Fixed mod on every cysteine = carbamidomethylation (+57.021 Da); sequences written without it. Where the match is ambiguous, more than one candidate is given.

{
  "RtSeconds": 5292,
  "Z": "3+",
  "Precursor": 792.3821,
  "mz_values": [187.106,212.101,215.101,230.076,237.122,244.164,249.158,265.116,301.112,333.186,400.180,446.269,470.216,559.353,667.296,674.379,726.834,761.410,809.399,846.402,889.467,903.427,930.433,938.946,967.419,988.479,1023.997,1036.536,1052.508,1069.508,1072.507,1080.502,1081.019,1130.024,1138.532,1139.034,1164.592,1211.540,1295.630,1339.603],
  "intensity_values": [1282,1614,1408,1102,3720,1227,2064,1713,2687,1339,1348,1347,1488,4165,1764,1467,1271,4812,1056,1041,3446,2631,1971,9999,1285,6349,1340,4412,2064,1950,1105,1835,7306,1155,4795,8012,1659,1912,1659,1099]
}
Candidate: no reliable match
Measured neutral mass: 2374.124 Da

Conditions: Enzyme: trypsin. MS/MS on Orbitrap Fusion Lumos, fragmentation by HCD.